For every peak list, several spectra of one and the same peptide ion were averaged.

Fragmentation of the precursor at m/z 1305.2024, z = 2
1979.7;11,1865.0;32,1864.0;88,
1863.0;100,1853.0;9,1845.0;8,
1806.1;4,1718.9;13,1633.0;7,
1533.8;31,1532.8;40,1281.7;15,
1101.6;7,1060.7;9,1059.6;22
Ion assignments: 1863.0 [y18], 1864.0 [y18 iso1], 1532.8 [y14], 1533.8 [y14 iso1], 1059.6 [b8-H2O], 1281.7 [b10], 1718.9 [y16], 1060.7 [b8-H2O iso1], 1853.0 [b15], 1845.0 [y18-H2O], 1806.1 [y17]
Call: [iTRAQ8plex]-DVLDGSSVGFVETLEADLVALR
Confidence: highly likely
Mods: an iTRAQ 8-plex tag on the N-terminus; Monoisotopic mass: 2608.3903 Da; Backbone bonds with an ion: 6 of 21; Protein match: 2,3-bisphosphoglycerate-independent phosphoglycerate mutase 1 (PGM1, O04499)

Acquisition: The sample under study is from Arabidopsis thaliana. The fragmentation method was CID. The fragment scans are low resolution (about ±0.5 m/z).